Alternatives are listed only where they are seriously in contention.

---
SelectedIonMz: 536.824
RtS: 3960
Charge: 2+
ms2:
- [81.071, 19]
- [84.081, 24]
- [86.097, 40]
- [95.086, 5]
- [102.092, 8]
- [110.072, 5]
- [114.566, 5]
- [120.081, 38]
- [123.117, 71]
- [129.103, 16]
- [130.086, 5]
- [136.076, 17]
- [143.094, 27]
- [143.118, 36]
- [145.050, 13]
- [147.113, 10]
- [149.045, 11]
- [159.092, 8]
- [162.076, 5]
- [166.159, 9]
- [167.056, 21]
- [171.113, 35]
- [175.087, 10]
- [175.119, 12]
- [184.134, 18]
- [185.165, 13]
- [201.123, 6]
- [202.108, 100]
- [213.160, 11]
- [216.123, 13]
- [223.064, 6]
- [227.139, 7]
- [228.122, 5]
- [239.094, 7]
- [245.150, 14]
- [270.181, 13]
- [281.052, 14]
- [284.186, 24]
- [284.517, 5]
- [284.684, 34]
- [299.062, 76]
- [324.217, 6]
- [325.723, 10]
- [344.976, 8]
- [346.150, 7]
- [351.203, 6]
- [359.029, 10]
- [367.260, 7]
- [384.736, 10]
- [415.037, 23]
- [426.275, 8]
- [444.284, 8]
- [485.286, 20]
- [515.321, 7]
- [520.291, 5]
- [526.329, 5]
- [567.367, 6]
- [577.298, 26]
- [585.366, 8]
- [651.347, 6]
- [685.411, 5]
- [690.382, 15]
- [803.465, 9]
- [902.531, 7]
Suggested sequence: AVVILPEGFK, 99%
Chemical formula: C52H85N11O13; Calculated monoisotopic mass: 1071.6328 Da; Source protein: Cytochrome f (petA, D1J7B1); Taxon: Ectocarpus siliculosus; Observed mass: 1071.633 Da; Cleavage: one end was not made by the enzyme; Order not shown by the fragments: A1-V2, P6-E7, G8-F9
Peak annotations:
84.081 imm. K-17
86.097 imm. L/I
120.081 imm. F
129.103 y1-18
130.086 y1-17
143.118 a2
147.113 y1
171.113 b2
270.181 b3
351.203 y3
577.298 y5
690.382 y6
803.465 y7
902.531 y8

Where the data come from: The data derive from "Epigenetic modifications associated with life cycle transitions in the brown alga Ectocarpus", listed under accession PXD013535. Sample species: Ectocarpus siliculosus. The sample: strain: Ec32; material: histones from isolated nuclei; extract: acid-extracted histones, SDS-PAGE gel band, protease digest. Proteins were proteolysed with trypsin. Instrument = Q Exactive HF-X; fragmentation = HCD.